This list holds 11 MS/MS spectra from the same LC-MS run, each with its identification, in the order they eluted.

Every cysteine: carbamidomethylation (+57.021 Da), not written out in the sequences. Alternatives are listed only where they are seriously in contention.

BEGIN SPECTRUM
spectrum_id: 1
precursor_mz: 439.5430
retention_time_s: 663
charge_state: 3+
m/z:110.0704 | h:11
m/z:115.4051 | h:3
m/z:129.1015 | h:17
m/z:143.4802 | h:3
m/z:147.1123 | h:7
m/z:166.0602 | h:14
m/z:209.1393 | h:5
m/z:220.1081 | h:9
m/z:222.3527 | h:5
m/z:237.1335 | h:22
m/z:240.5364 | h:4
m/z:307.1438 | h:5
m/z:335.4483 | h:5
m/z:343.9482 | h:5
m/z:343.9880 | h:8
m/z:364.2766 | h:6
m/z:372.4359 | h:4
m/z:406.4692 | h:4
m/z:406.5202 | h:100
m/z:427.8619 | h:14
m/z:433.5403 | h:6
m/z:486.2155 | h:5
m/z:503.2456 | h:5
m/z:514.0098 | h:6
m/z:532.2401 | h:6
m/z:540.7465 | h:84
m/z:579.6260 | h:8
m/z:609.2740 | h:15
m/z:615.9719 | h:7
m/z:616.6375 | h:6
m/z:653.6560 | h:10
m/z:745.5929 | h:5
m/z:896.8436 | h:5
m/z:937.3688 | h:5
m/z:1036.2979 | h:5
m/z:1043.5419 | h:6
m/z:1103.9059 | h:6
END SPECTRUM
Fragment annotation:
110.07: immonium H
129.10: y1-H2O
147.11: y1
209.14: a2
237.13: b2
307.14: y2
406.52: y10³⁺
433.54: precursor-H2O³⁺
540.75: y9²⁺
609.27: y10²⁺
Leading candidate: VHGGERPYNCK (probable, 90%)
Mass error: -1.5 ppm

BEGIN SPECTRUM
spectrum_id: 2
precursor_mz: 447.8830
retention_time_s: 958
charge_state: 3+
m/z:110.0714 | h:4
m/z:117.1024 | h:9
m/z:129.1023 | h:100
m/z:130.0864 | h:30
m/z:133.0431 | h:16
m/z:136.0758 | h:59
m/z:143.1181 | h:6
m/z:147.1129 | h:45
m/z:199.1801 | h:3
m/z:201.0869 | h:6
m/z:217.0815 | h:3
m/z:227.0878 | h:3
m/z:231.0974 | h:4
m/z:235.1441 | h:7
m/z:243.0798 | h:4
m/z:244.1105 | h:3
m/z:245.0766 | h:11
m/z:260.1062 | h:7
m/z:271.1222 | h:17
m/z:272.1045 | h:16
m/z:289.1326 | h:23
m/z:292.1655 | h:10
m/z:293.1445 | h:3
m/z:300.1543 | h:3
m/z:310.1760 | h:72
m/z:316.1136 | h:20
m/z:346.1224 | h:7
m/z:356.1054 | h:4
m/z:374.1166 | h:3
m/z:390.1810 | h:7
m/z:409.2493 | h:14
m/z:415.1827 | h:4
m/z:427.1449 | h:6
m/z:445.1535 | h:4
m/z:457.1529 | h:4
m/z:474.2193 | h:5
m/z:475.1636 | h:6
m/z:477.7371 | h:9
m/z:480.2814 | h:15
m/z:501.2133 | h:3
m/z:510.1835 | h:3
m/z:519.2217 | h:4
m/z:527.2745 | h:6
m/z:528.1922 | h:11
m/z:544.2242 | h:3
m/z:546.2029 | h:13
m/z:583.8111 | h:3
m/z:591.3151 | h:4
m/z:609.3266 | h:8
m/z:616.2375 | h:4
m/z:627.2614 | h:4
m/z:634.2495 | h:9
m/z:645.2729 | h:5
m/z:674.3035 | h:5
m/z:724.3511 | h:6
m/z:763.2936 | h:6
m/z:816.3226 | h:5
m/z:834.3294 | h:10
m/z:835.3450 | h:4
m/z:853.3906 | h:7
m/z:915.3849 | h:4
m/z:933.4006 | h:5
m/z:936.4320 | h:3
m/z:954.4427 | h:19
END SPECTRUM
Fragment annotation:
129.10: y1-H2O
130.09: y1-NH3
133.04: immonium C(cam)
136.08: immonium Y
147.11: y1
201.09: EA internal
217.08: ED-CO internal
231.10: TE internal
245.08: ED internal
260.11: b2
289.13: CK internal
292.17: y2-H2O
300.15: EAV internal
310.18: y2
316.11: DEA internal
346.12: TED internal
374.12: EDE internal
390.18: CKT internal
409.25: y3
415.18: DEAV internal
445.15: EDEA internal
474.22: KTED internal
475.16: TEDE internal
480.28: y4
519.22: CKTE internal
591.32: y5-H2O
609.33: y5
724.35: y6
853.39: y7
915.38: b8-H2O
933.40: b8
936.43: y8-H2O
954.44: y8
Leading candidate: VCKTEDEAVYK (confident, 99%)
Mass error: -0.8 ppm

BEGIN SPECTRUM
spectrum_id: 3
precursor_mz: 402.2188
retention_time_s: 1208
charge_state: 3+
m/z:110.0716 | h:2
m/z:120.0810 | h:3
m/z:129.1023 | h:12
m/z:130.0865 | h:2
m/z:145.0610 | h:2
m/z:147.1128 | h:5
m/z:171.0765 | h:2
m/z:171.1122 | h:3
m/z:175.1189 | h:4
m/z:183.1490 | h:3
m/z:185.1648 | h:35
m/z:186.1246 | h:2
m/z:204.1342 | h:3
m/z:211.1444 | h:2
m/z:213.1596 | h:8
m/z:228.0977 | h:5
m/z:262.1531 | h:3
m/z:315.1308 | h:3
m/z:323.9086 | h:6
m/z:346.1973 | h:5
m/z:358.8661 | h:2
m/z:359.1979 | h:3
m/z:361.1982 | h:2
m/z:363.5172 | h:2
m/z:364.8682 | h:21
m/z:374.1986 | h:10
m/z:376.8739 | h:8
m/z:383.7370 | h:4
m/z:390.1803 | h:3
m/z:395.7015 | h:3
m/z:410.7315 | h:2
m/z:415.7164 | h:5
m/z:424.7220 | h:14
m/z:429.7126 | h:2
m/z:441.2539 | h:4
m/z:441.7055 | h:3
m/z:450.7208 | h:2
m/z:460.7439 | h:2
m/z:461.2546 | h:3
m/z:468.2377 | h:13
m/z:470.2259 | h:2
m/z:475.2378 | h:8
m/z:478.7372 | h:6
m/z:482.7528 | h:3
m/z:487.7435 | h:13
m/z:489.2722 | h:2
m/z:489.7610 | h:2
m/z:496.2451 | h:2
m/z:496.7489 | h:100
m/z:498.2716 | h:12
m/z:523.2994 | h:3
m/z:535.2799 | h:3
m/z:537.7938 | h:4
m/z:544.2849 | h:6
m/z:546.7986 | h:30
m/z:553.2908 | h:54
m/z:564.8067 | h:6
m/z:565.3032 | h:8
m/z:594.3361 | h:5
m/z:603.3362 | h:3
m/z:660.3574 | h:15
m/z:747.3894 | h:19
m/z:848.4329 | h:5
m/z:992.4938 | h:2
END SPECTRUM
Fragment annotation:
145.06: GS internal
171.11: LG internal
175.12: y1
185.16: a2
186.12: GK internal
213.16: b2
361.20: y2
374.20: y6²⁺
415.72: y7-H2O²⁺
424.72: y7²⁺
468.24: y8²⁺
475.24: y3
487.74: y9-H2O²⁺
496.75: y9²⁺
544.28: y10-H2O²⁺
553.29: y10²⁺
603.34: y4
660.36: y5
747.39: y6
848.43: y7
992.49: y9
Leading candidate: VLGSTSGKNWR (confident, 99%)
Mass error: -1.2 ppm

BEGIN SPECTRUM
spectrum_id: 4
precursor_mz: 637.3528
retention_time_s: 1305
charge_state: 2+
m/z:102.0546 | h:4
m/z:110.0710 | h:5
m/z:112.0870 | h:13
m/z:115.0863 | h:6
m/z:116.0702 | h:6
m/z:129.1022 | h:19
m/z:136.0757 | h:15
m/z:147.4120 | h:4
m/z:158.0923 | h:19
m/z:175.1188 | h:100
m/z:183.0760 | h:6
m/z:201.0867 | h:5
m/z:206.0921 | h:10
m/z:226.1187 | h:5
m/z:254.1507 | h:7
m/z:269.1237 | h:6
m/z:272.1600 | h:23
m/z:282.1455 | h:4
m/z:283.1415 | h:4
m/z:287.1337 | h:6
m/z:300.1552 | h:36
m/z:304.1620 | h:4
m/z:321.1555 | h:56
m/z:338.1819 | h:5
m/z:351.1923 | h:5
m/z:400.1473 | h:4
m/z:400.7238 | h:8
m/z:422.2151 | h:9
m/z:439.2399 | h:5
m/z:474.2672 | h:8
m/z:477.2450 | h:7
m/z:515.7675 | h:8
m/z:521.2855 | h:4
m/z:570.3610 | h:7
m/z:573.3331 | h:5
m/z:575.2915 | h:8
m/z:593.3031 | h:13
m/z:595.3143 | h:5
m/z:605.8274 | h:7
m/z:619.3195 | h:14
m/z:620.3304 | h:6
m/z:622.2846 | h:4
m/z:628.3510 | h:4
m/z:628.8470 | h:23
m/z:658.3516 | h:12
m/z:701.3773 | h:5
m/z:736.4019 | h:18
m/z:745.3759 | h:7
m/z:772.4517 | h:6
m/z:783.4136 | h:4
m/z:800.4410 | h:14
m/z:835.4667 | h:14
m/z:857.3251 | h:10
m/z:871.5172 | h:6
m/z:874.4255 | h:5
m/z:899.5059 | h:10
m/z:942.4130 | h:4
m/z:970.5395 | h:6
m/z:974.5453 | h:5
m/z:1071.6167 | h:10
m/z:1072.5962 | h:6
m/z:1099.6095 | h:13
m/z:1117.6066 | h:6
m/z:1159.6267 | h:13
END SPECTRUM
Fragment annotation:
102.05: immonium E
112.09: immonium R-NH3
136.08: immonium Y
158.09: y1-NH3
175.12: y1
183.08: AE-H2O internal
201.09: AE internal
282.15: VAE-H2O internal
283.14: b3
287.13: y2-NH3
300.16: VAE internal
304.16: y2
351.19: b6²⁺
400.72: b7²⁺
422.22: b4-NH3
439.24: b4
474.27: y4
521.29: b5-NH3
573.33: y5
628.35: precursor-H2O²⁺
628.85: precursor-NH3²⁺
701.38: b6
736.40: y6
772.45: a7
783.41: b7-NH3
800.44: b7
835.47: y7
871.52: a8
899.51: b8
970.54: b9
974.55: y8-NH3
1099.61: b10
1159.63: y10-NH3
Leading candidate: PGQRVYVVAER (confident, 99%)
Mass error: -2.2 ppm

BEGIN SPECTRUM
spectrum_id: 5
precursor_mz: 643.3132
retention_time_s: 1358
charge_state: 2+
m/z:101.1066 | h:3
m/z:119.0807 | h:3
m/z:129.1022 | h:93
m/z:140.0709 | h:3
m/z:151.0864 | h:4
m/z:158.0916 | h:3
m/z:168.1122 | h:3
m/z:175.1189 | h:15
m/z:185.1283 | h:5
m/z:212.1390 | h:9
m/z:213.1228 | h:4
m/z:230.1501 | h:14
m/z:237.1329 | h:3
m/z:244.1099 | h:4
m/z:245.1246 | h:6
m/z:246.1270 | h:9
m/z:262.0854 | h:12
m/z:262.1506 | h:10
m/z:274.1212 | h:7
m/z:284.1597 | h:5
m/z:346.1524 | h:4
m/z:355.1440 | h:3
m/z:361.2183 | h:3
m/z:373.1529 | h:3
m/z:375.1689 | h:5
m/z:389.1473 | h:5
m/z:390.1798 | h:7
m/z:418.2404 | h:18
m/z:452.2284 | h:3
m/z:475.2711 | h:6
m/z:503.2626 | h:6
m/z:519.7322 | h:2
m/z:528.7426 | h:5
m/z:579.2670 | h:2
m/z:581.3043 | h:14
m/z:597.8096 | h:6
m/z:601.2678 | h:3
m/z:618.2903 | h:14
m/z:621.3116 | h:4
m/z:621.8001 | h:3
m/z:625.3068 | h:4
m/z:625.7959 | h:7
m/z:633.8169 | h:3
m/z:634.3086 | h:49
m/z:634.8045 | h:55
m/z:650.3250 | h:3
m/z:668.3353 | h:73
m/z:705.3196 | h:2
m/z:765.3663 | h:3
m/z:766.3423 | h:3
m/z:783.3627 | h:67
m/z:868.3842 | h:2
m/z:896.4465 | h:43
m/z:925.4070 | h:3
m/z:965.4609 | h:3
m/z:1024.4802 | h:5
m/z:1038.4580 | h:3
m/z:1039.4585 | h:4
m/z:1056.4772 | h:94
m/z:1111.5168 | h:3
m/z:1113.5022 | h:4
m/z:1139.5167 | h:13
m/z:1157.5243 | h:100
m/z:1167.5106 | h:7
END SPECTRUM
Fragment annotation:
101.11: a1
158.09: y1-NH3
175.12: y1
212.14: b2-H2O
213.12: b2-NH3
230.15: b2
245.12: y2-NH3
246.13: CL-CO internal
262.09: TC internal
262.15: y2
274.12: CL internal
361.22: y3
373.15: b3-NH3
375.17: TCL internal
389.15: CLD internal
390.18: b3
418.24: y4
475.27: a4
503.26: b4
519.73: y9-H2O²⁺
528.74: y9²⁺
579.27: y10²⁺
581.30: y5
601.27: b5-NH3
618.29: b5
634.31: precursor-H2O²⁺
634.80: precursor-NH3²⁺
650.33: y6-H2O
668.34: y6
705.32: b6
766.34: y7-NH3
783.36: y7
868.38: b7
896.45: y8
925.41: b8
1024.48: b9
1038.46: y9-H2O
1039.46: y9-NH3
1056.48: y9
1111.52: b10
1139.52: y10-H2O
1157.52: y10
Leading candidate: KTCLDSYGVSR (confident, 99%)
Mass error: -1.1 ppm

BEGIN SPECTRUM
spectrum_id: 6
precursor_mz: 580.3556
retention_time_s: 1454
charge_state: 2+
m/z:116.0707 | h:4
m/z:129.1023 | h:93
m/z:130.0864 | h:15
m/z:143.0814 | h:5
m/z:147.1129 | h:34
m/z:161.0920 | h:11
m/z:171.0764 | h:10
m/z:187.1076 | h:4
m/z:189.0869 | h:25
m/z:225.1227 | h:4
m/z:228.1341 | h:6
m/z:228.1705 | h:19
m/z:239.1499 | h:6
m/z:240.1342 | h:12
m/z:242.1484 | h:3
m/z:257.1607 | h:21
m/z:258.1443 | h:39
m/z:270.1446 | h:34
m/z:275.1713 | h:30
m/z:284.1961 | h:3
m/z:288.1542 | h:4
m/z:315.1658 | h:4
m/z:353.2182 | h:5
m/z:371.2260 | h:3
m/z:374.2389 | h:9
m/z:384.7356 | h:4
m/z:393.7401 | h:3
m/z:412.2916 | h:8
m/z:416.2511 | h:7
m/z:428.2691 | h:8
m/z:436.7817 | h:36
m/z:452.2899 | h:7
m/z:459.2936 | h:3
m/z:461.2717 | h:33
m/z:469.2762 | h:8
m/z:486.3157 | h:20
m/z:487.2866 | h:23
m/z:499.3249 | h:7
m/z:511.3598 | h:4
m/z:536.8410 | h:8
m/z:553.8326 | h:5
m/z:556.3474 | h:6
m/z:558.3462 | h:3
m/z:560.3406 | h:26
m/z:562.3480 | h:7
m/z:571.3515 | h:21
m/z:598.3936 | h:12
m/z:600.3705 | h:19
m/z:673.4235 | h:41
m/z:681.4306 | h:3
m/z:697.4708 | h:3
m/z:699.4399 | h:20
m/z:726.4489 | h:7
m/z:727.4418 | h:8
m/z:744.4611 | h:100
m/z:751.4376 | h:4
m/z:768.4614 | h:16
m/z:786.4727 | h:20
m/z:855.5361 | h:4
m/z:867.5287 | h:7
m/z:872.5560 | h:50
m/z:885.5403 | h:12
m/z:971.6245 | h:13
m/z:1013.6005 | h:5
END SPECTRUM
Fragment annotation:
129.10: y1-H2O
130.09: y1-NH3
147.11: y1
161.09: a2
171.08: b2-H2O
187.11: VS internal
189.09: b2
228.13: VQ internal
228.17: VK internal
257.16: y2-H2O
258.14: y2-NH3
270.14: b3-H2O
275.17: y2
284.20: ALV internal
288.15: b3
315.17: SVQ internal
371.23: ALVS internal
374.24: y3
384.74: b8-H2O²⁺
393.74: b8²⁺
412.29: VKAL internal
416.25: b4
428.27: y8-NH3²⁺
436.78: y8²⁺
459.29: a5
461.27: y4
469.28: b5-H2O
486.32: y9²⁺
487.29: b5
536.84: y10²⁺
560.34: y5
571.35: precursor-H2O²⁺
600.37: b6
673.42: y6
681.43: b7-H2O
699.44: b7
726.45: y7-H2O
727.44: y7-NH3
744.46: y7
768.46: b8-H2O
786.47: b8
855.54: y8-NH3
867.53: b9-H2O
872.56: y8
885.54: b9
971.62: y9
1013.60: b10
Leading candidate: STVKALVSVQK (confident, 99%)
Mass error: -0.5 ppm

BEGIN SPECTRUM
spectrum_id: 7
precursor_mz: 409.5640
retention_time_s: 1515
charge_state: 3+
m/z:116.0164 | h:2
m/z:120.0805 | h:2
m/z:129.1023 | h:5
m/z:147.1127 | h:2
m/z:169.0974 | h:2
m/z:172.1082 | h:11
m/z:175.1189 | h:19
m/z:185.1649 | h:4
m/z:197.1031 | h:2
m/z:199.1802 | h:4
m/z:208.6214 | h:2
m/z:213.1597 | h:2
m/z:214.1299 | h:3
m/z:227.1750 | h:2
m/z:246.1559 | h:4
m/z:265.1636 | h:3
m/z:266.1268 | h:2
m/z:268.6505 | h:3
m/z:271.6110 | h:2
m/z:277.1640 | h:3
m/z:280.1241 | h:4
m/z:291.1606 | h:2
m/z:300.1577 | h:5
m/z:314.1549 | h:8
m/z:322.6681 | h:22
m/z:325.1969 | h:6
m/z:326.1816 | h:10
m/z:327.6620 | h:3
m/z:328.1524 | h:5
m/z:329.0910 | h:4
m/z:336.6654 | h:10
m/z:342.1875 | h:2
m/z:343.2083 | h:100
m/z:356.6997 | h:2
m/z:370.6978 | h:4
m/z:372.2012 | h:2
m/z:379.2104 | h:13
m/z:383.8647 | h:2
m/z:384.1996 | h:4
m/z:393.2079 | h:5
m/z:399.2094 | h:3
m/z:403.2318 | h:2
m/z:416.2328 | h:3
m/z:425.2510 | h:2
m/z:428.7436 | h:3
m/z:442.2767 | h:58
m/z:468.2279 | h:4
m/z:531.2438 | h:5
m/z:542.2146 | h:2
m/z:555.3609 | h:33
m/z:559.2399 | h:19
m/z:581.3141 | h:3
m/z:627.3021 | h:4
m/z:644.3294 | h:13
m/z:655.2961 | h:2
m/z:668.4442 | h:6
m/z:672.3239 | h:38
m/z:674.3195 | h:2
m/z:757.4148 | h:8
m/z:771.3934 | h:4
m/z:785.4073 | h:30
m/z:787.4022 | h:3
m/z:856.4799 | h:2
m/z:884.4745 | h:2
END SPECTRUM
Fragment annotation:
169.10: PA internal
172.11: y3²⁺
175.12: y1
185.16: LV-CO internal
197.10: b2-NH3
199.18: LL-CO internal
213.16: LV internal
214.13: b2
227.18: LL internal
246.16: y2
271.61: b5-NH3²⁺
280.12: b5²⁺
325.20: y3-H2O
326.18: y3-NH3
327.66: b6-H2O²⁺
328.15: b6-NH3²⁺
336.67: b6²⁺
342.19: b3
343.21: y3
384.20: b7-H2O²⁺
393.21: b7²⁺
399.21: b4
425.25: y4-NH3
442.28: y4
531.24: a5
542.21: b5-NH3
555.36: y5
559.24: b5
644.33: a6
655.30: b6-NH3
668.44: y6
672.32: b6
757.41: a7
785.41: b7
856.48: a8
884.47: b8
Leading candidate: GRQGCLLVPAR (confident, 99%)
Mass error: -1.0 ppm

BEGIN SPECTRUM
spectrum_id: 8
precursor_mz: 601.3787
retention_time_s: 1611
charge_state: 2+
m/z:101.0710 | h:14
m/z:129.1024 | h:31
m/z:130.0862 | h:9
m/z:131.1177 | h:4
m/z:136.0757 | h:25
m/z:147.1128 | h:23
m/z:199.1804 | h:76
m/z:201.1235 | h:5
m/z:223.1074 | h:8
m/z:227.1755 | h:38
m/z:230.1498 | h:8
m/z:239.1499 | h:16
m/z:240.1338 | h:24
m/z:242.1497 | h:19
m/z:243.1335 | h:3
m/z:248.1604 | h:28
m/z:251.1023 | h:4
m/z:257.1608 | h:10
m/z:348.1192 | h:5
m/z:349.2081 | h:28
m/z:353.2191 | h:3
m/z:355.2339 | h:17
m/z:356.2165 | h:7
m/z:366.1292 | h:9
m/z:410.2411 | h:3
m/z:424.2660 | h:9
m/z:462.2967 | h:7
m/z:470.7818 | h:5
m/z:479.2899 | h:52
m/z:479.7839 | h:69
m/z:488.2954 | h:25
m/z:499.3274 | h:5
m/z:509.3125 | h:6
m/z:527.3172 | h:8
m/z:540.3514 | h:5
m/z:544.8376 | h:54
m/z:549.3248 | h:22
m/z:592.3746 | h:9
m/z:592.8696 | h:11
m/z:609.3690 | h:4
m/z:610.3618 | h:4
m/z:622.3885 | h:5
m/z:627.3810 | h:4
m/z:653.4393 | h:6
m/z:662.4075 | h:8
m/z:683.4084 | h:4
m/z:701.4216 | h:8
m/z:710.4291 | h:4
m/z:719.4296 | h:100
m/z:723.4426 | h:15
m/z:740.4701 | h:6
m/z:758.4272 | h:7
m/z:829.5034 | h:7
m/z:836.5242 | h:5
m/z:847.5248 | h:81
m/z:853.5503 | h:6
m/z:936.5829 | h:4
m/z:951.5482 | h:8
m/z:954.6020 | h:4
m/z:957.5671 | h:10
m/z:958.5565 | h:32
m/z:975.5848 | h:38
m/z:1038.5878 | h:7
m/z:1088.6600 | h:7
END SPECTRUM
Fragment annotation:
101.07: immonium Q
129.10: y1-H2O
130.09: y1-NH3
147.11: y1
199.18: a2
201.12: LS internal
227.18: b2
230.15: y2-H2O
242.15: LQ internal
248.16: y2
257.16: QK internal
349.21: y3
355.23: b3
424.27: y8²⁺
462.30: y4
479.29: y9-H2O²⁺
479.78: y9-NH3²⁺
488.30: y9²⁺
540.35: b5
544.84: y10²⁺
549.32: y5
592.37: precursor-H2O²⁺
592.87: precursor-NH3²⁺
653.44: b6
662.41: y6
701.42: y7-H2O
719.43: y7
723.44: b7-NH3
740.47: b7
836.52: b8-NH3
847.52: y8
853.55: b8
936.58: b9-H2O
954.60: b9
957.57: y9-H2O
958.56: y9-NH3
975.58: y9
1088.66: y10
Leading candidate: ILQKGLSITTK (confident, 99%)
Mass error: -1.1 ppm

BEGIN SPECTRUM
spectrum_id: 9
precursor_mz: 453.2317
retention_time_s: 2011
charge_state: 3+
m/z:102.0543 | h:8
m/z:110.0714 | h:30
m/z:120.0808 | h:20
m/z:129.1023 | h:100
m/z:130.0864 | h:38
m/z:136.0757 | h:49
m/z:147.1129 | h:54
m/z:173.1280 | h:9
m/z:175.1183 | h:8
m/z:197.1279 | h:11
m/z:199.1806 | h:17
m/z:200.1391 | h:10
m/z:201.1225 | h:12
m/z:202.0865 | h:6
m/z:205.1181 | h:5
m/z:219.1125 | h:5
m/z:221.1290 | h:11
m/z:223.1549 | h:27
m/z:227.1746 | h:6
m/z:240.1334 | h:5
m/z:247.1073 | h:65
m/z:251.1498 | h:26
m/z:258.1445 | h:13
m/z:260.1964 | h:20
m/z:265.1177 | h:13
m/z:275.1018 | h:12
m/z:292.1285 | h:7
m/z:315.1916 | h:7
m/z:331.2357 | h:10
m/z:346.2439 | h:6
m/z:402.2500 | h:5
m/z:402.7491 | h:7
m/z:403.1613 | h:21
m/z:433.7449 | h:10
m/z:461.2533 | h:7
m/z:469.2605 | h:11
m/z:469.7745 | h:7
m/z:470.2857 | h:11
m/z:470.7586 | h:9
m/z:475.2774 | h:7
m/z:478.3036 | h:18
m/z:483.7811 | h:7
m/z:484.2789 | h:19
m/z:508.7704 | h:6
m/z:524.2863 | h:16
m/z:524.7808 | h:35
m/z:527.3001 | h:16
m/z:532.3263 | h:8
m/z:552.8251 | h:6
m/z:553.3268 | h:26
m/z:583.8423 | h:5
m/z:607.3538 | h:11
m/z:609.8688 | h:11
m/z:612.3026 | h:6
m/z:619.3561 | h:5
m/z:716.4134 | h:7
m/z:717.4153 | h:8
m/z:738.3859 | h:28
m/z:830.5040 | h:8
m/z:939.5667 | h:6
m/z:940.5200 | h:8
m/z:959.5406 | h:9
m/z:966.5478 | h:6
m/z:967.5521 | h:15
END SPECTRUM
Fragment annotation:
102.05: a1
120.08: immonium F
129.10: y1-H2O
130.09: y1-NH3
136.08: immonium Y
147.11: y1
260.20: y2
265.12: a2
275.10: b2-H2O
331.24: y3
403.16: b3-H2O
433.74: y7²⁺
469.26: y8²⁺
478.30: y4
524.29: y9-H2O²⁺
524.78: y9-NH3²⁺
607.35: y5
738.39: y6
Leading candidate: EYQAKMEFALK (confident, 99%)
Mass error: -1.1 ppm

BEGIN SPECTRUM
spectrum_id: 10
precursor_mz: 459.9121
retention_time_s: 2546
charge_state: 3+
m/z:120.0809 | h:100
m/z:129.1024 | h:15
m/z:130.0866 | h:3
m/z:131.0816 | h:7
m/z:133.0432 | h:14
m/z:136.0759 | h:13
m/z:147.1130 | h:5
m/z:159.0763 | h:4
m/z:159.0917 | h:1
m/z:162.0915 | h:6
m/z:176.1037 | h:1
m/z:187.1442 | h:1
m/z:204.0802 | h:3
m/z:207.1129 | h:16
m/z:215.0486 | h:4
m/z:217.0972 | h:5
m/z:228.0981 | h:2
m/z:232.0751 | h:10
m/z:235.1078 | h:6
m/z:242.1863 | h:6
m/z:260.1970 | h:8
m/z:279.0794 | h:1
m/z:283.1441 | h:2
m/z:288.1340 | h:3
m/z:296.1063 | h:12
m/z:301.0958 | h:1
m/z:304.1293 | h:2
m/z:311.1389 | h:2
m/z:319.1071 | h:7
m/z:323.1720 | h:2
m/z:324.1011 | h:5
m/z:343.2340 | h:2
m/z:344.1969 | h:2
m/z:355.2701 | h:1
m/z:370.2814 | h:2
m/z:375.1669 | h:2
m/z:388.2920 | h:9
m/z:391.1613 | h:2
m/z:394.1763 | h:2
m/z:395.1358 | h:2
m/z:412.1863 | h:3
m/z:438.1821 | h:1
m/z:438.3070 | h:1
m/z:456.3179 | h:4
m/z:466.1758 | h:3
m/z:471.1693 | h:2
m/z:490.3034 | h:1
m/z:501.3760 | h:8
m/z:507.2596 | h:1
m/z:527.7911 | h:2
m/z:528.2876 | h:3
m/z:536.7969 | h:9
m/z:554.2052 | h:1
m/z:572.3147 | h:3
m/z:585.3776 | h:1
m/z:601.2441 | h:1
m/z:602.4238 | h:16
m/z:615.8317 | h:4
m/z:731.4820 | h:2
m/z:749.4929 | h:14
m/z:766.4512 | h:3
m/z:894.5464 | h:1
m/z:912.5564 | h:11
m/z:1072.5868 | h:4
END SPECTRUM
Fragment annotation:
120.08: immonium F
129.10: y1-H2O
130.09: y1-NH3
131.08: SA-CO internal
133.04: immonium C(cam)
136.08: immonium Y
147.11: y1
159.08: SA internal
204.08: AC-CO internal
207.11: a2
217.10: b2-H2O
232.08: AC internal
235.11: b2
242.19: y2-H2O
260.20: y2
283.14: YF-CO internal
288.13: b3-H2O
296.11: CY-CO internal
301.10: SAC-H2O internal
311.14: YF internal
319.11: SAC internal
324.10: CY internal
343.23: TLK internal
355.27: LKL internal
370.28: y3-H2O
388.29: y3
394.18: YFT-H2O internal
395.14: ACY internal
412.19: YFT internal
438.18: a4
456.32: TLKL internal
466.18: b4
471.17: CYF internal
490.30: FTLK internal
501.38: y4
527.79: y8-H2O²⁺
528.29: y8-NH3²⁺
536.80: y8²⁺
572.31: y9²⁺
602.42: y5
615.83: y10²⁺
731.48: y6-H2O
749.49: y6
894.55: y7-H2O
912.56: y7
1072.59: y8
Leading candidate: FSACYFTLKLK (confident, 99%)
Mass error: -1.3 ppm

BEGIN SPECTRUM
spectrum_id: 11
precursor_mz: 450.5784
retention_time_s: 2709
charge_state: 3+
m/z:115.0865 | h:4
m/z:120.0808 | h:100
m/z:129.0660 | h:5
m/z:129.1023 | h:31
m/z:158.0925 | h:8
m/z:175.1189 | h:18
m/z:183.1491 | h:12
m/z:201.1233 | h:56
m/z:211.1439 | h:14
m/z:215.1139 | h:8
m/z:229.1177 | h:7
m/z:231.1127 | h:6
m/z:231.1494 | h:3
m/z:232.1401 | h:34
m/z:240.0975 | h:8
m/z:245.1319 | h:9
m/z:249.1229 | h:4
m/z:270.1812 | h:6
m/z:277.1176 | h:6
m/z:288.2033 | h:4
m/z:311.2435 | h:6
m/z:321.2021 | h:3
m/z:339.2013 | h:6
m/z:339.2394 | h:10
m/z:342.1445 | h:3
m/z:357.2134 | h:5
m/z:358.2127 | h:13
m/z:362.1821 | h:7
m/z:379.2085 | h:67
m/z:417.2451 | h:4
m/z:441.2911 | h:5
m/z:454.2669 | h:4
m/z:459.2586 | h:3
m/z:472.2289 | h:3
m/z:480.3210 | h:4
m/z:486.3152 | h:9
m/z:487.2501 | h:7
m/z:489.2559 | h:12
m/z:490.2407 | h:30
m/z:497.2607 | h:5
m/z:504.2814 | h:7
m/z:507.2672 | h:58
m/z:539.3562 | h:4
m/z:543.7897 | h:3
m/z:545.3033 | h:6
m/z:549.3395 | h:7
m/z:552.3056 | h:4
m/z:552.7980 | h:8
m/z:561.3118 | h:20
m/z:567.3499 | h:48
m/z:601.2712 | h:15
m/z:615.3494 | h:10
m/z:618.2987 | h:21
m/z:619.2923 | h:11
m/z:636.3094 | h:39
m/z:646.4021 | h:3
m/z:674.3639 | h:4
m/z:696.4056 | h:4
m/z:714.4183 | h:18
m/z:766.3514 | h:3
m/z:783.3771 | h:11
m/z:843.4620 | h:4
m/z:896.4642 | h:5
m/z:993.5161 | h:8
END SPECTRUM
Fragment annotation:
120.08: immonium F
158.09: y1-NH3
175.12: y1
183.15: PL-CO internal
201.12: a2
211.14: PL internal
215.11: y2-NH3
229.12: b2
232.14: y2
249.12: FE-CO internal
277.12: FE internal
339.20: b3-H2O
339.24: LKP internal
357.21: b3
358.21: PLF internal
362.18: y3-NH3
379.21: y3
454.27: b4
489.26: y4-H2O
490.24: y4-NH3
497.26: y8²⁺
507.27: y4
539.36: a5
549.34: b5-H2O
552.31: y9-H2O²⁺
552.80: y9-NH3²⁺
561.31: y9²⁺
567.35: b5
618.30: y5-H2O
636.31: y5
696.41: b6-H2O
714.42: b6
766.35: y6-NH3
783.38: y6
843.46: b7
896.46: y7
993.52: y8
Leading candidate: DLKPLFEQFGR (confident, 99%)
Mass error: -0.4 ppm

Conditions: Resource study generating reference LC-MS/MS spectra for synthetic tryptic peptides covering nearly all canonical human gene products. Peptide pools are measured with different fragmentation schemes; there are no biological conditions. Conditions of this sample: run type: standard. Fragmentation | HCD. Origin: chemical peptide synthesis.